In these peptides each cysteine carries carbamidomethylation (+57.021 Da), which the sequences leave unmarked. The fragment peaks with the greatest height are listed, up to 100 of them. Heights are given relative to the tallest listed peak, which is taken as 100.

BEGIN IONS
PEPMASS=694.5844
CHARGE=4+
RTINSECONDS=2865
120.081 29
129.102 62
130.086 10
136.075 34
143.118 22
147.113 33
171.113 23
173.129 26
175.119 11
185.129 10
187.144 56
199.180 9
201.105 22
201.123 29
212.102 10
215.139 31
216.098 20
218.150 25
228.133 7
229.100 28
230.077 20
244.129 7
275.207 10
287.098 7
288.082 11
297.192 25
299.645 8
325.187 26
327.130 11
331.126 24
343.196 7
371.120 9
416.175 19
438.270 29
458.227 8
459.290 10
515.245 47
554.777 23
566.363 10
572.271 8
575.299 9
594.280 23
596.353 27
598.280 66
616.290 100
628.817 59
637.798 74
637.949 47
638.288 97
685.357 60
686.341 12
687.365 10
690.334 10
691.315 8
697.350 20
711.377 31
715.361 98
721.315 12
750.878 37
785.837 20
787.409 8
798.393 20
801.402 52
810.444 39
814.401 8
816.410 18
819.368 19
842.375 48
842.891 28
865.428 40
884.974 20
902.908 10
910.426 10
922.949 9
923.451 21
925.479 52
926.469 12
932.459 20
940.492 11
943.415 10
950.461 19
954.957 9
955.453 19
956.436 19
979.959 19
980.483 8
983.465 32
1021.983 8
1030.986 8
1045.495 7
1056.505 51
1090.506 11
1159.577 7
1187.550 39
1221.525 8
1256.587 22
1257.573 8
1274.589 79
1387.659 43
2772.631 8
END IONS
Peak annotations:
147.113  y1
218.150  y2
459.290  y4
596.353  y5
711.377  y6
810.444  y7
925.479  y8
1056.505  y9
1187.550  y10
594.280  y10++
1274.589  y11
637.798  y11++
1387.659  y12
750.878  y13++
801.402  y14++
865.428  y16++
922.949  y17++
1030.986  y19++
244.129  b2
416.175  b4
515.245  b5
616.290  b6
715.361  b7
816.410  b8
638.288  b13++
1090.506  b21++
129.102  y1-H2O
130.086  y1-NH3
201.123  y2-NH3
1256.587  y11-H2O
1021.983  y19-H2O++
598.280  b6-H2O
299.645  b6-H2O++
697.350  b7-H2O
798.393  b8-H2O
1257.573  b13-H2O
687.365  a7
690.334  precursor-NH3++++
185.129  internal IA
187.144  internal TI-CO
215.139  internal TI
288.082  internal DGD
343.196  internal GATI
Peptide call: KDGDVTVTN[+0.9840]DGATILSMMDVDHQIAK 0.85; or KDGDVTVTNDGATILSMMDVDHQIAK selected as M+1 0.10
Chemical formula: C115H191N31O44S2; Calculated mass: 2774.3103 Da; Mass error: -0.6 ppm; Matched intensity: 58%; From protein: T-complex protein 1 subunit epsilon (CCT5, P48643); Organism: Homo sapiens; Precursor neutral mass: 2774.308 Da; Stretches of unproven order: K1-D2, G3-D4, G11-A12, Q23-I24

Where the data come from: Origin (species): Homo sapiens. Dissociation method: HCD.